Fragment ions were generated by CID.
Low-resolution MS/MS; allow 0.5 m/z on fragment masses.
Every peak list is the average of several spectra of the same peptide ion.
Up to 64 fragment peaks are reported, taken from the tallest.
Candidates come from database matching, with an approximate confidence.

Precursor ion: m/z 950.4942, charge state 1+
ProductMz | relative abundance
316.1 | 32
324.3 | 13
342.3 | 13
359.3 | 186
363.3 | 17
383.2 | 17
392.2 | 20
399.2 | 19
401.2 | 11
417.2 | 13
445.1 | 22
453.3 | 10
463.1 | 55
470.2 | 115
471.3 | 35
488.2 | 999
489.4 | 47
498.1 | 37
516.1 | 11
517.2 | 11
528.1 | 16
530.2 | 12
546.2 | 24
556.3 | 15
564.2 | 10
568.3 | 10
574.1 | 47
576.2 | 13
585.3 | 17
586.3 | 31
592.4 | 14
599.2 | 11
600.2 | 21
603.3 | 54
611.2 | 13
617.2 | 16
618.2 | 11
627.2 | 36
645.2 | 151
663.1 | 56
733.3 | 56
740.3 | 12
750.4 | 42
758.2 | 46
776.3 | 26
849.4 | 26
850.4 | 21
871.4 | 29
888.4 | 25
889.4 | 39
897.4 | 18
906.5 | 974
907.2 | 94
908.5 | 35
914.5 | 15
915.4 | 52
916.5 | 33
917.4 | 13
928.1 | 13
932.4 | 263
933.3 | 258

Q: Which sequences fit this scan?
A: {"TVFDEAIR": 0.99}

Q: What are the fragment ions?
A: {"y(3)": 359.3, "y(4)-H2O": 470.2, "y(4)-H2O 13C": 471.3, "y(4)": 488.2, "y(4) 13C": 489.4, "b(6)-H2O": 645.2, "precursor-H2O": 932.4}

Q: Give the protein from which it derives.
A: Ras-related C3 botulinum toxin substrate 1 (Rac1, Q6RUV5), residues 167 to 174.

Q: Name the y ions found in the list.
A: y3 and y4.

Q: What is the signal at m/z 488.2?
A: m/z 488.2 represents y(4), namely the last 4 residues (EAIR), charge 1+.